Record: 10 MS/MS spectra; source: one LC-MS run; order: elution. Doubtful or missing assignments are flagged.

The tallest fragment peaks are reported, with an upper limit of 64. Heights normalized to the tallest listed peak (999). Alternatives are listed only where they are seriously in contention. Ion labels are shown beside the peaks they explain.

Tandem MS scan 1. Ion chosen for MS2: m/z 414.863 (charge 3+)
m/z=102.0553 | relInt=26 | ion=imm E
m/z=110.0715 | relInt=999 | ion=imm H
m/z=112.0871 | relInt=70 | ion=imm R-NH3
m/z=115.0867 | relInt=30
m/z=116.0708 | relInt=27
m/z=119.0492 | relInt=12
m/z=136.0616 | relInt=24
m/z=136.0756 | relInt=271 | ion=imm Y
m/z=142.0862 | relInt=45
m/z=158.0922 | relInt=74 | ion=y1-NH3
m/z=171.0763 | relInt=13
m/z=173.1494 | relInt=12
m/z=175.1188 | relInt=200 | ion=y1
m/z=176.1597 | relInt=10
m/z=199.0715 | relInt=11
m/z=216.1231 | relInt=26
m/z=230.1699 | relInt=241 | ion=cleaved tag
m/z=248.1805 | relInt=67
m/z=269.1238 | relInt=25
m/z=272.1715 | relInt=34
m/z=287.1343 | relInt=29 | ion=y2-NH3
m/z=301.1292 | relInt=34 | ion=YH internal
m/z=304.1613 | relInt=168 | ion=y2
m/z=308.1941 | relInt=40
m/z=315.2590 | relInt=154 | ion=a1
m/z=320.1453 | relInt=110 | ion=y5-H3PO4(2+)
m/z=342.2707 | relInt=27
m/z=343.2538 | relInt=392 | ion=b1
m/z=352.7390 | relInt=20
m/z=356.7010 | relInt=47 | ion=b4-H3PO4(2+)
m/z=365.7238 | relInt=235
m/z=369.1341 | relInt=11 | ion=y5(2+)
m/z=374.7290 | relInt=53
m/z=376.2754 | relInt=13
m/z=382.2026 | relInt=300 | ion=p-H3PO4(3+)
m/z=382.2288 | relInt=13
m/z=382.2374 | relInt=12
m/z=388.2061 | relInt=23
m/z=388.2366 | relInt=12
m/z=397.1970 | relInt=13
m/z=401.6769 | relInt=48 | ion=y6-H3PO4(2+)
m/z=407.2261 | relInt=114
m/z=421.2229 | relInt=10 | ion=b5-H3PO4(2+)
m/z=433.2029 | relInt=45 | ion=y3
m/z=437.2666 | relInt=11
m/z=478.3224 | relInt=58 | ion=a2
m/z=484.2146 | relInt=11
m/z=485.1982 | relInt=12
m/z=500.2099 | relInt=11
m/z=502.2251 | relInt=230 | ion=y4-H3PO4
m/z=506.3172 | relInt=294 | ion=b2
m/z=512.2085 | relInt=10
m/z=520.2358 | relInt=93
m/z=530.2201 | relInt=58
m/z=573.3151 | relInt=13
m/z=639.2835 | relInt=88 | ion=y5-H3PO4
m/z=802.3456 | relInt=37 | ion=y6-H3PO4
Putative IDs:
  (+229.16)-IYHS(+79.97)EER	99%

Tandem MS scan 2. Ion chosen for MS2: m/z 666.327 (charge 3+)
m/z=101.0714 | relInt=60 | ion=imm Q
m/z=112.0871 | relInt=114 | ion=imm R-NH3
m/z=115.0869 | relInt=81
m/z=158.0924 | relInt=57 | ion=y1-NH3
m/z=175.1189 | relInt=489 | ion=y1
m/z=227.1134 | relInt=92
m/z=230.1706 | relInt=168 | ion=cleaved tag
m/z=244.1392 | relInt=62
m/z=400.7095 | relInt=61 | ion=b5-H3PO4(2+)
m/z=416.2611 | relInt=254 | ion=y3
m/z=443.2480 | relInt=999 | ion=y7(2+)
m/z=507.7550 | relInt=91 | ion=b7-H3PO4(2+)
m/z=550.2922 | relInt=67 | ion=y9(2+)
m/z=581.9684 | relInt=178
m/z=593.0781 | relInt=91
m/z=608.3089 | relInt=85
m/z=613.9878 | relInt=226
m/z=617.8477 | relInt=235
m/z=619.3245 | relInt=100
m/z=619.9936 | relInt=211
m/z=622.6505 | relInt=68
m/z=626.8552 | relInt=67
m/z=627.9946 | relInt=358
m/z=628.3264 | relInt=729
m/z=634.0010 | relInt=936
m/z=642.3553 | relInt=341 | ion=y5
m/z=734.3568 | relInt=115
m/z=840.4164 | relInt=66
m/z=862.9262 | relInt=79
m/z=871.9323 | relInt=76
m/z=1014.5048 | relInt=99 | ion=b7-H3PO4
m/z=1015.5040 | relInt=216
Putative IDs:
  (+229.16)-TES(+79.97)RDVDSRPEIQR	45%
  (+229.16)-T(+79.97)ESRDVDSRPEIQR	45%
Too few site-determining ions to place the modification firmly.

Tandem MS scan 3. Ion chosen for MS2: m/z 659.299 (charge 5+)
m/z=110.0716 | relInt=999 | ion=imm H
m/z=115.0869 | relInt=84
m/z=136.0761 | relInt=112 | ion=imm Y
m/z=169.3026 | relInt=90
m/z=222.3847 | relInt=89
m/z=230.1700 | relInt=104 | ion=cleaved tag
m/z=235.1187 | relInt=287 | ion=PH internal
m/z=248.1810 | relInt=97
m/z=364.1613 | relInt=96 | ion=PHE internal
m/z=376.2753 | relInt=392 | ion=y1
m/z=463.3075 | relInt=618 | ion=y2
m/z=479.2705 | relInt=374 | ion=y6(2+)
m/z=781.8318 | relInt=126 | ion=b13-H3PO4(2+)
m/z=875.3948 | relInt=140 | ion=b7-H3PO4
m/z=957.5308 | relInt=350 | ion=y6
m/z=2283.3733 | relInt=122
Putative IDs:
  (+229.16)-DTDSTGS(+79.97)PDRDGM(+15.99)QPSPHEPPYHSK(+229.16)	35%
  (+229.16)-DTDS(+79.97)TGSPDRDGM(+15.99)QPSPHEPPYHSK(+229.16)	10%
  (+229.16)-DT(+79.97)DSTGSPDRDGM(+15.99)QPSPHEPPYHSK(+229.16)	10%
  (+229.16)-DTDST(+79.97)GSPDRDGM(+15.99)QPSPHEPPYHSK(+229.16)	5%
  something else	40%
Too few site-determining ions to place the modification firmly.

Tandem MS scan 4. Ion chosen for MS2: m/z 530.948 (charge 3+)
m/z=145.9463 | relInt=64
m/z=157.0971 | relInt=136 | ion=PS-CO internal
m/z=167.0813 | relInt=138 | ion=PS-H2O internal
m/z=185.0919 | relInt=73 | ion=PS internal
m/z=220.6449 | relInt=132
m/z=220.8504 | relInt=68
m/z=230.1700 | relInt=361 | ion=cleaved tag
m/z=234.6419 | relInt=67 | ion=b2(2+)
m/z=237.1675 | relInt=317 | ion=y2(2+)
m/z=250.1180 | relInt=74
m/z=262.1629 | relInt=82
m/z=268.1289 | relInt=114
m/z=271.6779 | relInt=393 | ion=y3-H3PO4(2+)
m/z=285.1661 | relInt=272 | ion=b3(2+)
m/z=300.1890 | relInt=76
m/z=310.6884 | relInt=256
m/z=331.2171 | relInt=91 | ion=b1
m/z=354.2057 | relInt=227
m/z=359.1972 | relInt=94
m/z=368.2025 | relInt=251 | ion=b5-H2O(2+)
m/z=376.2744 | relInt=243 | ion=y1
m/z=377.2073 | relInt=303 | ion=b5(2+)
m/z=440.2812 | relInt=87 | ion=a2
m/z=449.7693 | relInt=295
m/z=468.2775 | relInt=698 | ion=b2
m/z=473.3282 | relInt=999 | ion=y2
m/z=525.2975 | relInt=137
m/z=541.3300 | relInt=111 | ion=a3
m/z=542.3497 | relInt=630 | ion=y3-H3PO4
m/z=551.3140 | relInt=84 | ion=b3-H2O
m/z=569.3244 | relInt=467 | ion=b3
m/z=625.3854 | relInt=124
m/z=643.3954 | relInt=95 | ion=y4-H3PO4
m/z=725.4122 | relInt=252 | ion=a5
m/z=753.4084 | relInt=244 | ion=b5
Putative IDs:
  (+229.16)-THTPSPTS(+79.97)PK(+229.16)	98%

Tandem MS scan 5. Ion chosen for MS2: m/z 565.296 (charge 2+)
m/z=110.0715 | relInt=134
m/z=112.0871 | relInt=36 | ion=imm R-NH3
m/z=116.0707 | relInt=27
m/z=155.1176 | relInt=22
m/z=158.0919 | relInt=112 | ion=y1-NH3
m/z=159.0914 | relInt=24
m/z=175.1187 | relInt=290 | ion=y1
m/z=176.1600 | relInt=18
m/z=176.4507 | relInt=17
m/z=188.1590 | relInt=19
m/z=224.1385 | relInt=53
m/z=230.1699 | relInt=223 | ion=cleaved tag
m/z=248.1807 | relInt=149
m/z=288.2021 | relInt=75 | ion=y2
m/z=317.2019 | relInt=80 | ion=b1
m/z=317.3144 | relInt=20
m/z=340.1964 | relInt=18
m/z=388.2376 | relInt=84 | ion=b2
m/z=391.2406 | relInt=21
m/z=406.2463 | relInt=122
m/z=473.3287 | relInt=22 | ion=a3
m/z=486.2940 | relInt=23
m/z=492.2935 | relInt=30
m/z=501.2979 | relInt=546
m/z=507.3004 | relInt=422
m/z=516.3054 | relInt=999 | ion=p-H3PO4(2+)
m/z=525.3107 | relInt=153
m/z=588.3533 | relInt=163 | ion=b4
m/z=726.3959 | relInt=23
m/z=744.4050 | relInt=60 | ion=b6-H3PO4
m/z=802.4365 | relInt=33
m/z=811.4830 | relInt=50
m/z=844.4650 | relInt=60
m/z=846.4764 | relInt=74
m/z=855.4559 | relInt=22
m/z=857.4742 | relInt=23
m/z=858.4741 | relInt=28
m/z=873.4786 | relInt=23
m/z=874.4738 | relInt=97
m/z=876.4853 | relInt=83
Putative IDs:
  (+229.16)-SALSSS(+79.97)LR	65%
  (+229.16)-SALSS(+79.97)SLR	30%
  (+229.16)-SALS(+79.97)SSLR	5%
Too few site-determining ions to place the modification firmly.

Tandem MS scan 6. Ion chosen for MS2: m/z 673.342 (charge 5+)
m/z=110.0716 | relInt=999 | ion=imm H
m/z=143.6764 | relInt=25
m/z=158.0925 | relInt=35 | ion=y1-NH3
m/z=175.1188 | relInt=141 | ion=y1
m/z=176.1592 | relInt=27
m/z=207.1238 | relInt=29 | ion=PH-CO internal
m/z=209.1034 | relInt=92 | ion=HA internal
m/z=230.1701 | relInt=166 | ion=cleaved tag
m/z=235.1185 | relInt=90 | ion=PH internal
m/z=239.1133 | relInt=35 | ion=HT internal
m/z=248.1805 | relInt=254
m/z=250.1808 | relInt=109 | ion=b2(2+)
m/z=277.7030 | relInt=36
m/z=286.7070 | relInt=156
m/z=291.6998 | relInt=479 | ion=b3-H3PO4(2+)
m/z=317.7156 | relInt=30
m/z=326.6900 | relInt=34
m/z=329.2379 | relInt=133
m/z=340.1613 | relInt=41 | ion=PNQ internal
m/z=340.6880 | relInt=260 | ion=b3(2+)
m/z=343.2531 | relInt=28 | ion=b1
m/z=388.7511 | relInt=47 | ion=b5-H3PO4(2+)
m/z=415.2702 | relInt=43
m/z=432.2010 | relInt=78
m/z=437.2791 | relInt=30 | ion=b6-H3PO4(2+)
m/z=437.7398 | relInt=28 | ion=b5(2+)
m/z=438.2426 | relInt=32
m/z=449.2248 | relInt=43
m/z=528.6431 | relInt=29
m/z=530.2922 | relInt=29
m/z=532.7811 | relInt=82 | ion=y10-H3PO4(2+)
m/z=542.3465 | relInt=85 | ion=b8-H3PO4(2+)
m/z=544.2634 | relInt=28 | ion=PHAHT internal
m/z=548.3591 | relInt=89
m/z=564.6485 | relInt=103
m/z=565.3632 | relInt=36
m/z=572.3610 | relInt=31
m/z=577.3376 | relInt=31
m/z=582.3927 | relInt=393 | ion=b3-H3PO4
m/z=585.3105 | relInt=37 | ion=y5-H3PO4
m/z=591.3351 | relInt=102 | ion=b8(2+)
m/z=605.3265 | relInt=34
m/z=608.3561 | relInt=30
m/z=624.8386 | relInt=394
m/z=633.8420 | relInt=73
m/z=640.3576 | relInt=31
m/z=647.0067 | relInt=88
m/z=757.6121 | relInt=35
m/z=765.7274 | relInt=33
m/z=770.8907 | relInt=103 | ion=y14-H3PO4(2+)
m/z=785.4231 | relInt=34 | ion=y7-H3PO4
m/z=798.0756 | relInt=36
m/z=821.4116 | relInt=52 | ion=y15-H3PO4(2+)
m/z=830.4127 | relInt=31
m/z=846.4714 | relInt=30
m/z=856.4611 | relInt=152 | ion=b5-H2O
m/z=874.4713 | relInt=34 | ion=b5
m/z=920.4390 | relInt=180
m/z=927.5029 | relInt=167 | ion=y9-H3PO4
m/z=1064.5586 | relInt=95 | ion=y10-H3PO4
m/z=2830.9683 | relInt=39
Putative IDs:
  (+229.16)-LRT(+79.97)PPPPLPHAHTPNQHHAASINS(+79.97)LNR	80%
  (+229.16)-LRT(+79.97)PPPPLPHAHTPNQHHAAS(+79.97)INSLNR	10%
Too few site-determining ions to place the modification firmly.

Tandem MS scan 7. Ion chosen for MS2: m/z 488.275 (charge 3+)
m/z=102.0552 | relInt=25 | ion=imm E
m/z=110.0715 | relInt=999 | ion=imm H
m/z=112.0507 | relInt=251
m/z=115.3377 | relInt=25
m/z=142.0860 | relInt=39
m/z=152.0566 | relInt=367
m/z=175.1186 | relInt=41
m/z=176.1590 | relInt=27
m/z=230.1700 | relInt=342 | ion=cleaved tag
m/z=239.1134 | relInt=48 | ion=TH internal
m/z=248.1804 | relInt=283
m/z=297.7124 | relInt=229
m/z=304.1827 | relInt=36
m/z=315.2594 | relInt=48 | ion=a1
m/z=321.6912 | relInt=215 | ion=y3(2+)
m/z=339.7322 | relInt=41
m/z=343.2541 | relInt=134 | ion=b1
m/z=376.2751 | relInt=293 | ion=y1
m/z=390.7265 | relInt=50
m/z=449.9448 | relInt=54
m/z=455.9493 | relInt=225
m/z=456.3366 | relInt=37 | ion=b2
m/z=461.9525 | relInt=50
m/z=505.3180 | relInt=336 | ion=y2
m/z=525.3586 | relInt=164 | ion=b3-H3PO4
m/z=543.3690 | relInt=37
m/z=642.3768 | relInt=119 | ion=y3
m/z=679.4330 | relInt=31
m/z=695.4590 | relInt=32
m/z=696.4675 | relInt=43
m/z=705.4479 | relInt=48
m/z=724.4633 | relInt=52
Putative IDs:
  (+229.16)-LLS(+79.97)PTHEK(+229.16)	80%
  (+229.16)-LLSPT(+79.97)HEK(+229.16)	20%
Too few site-determining ions to place the modification firmly.

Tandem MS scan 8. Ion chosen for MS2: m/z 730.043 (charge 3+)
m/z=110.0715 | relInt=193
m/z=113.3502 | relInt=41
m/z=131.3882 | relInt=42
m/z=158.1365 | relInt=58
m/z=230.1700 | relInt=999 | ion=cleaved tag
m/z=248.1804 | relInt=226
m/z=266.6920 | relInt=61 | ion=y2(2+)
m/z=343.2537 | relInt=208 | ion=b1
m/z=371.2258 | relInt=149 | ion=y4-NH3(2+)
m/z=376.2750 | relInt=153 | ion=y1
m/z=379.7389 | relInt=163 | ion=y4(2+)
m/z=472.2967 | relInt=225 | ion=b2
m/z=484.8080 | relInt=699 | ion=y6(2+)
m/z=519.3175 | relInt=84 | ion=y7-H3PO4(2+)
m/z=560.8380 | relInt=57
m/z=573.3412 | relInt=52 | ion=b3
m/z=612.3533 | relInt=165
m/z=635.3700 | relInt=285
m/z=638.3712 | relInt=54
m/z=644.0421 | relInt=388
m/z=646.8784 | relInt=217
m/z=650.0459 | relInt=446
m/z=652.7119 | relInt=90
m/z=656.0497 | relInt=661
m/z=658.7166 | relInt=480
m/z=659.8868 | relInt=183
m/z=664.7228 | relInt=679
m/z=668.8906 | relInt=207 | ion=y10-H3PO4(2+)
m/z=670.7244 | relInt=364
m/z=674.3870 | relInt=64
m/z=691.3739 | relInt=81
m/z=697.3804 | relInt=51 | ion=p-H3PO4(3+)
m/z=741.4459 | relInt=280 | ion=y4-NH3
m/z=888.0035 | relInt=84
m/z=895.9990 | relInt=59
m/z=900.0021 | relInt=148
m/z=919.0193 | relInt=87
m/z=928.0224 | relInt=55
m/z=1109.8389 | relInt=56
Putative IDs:
  (+229.16)-LETT(+79.97)PTTS(+79.97)PLPERK(+229.16)	75%
  (+229.16)-LETTPTT(+79.97)S(+79.97)PLPERK(+229.16)	10%
  (+229.16)-LETTPT(+79.97)TS(+79.97)PLPERK(+229.16)	5%
Too few site-determining ions to place the modification firmly.

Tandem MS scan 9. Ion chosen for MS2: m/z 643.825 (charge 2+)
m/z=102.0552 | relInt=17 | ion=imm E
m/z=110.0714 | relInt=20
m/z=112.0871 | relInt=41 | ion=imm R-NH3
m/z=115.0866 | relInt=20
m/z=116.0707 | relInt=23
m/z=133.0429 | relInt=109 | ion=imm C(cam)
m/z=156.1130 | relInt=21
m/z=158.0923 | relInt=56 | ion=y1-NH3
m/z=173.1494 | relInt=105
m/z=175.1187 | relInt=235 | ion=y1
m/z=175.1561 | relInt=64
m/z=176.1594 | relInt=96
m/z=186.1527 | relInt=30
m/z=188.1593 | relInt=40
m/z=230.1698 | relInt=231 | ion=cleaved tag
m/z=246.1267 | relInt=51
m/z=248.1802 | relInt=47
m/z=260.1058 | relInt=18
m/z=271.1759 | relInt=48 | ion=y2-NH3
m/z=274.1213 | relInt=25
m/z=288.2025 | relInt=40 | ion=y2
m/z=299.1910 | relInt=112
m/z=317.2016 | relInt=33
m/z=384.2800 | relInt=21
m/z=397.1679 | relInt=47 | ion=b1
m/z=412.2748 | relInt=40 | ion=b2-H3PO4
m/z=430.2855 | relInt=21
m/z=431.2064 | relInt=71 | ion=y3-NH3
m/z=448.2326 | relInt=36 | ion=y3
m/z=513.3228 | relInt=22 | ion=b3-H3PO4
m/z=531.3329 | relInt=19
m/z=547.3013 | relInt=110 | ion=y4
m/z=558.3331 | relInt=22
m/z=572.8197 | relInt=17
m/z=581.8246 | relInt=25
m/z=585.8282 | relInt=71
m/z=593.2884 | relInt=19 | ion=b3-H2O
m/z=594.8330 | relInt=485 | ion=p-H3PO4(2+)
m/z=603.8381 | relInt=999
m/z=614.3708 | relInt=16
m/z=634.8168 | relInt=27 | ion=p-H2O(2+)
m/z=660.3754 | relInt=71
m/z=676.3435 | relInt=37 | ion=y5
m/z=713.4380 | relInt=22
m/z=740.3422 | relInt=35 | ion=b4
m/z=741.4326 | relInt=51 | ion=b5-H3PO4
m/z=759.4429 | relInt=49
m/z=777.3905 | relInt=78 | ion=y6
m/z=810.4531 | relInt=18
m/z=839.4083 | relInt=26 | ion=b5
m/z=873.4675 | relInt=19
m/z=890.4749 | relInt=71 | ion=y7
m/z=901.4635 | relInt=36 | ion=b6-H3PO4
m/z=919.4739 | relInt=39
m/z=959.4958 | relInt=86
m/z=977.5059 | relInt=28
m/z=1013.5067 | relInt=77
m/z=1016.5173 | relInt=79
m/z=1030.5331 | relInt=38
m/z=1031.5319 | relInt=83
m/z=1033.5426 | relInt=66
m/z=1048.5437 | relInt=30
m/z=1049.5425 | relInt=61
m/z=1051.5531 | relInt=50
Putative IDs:
  (+229.16)-S(+79.97)LTEVC(+57.02)LR	99%

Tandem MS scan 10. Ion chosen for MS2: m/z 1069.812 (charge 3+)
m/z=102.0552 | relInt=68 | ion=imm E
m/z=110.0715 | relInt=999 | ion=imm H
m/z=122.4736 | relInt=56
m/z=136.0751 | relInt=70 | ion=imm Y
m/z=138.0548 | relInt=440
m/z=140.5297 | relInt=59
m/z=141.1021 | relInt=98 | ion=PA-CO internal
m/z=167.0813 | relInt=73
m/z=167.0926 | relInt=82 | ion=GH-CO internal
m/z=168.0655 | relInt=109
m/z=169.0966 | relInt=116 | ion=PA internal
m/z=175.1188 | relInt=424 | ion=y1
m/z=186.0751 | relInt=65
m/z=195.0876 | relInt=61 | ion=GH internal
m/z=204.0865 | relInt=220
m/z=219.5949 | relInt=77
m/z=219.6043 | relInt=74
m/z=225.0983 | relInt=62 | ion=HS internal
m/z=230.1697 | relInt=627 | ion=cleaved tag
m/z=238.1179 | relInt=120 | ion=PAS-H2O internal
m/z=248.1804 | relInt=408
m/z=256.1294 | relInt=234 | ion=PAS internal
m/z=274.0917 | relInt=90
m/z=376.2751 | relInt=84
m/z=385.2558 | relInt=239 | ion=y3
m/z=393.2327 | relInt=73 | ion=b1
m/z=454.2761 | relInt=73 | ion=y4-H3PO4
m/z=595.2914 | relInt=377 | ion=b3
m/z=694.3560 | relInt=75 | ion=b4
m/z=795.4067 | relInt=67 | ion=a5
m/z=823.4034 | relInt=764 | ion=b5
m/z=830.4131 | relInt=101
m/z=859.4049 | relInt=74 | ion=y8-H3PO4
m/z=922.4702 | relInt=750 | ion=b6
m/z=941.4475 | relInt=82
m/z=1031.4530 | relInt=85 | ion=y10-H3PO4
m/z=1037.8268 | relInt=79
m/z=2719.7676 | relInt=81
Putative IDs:
  (+229.16)-YSDVEVPASVTGHSFASDGDSGTC(+57.02)S(+79.97)PLR	80%
  (+229.16)-YSDVEVPASVTGHSFASDGDS(+79.97)GTC(+57.02)SPLR	5%
  something else	15%
Too few site-determining ions to place the modification firmly.

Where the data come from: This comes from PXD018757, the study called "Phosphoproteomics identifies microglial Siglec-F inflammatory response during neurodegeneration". Organism: Mus musculus. Sample details: method: TMT labelled, phosphopeptide enrichment, LC-MS/MS. The peptides result from digestion with trypsin. Ion dissociation was performed by HCD.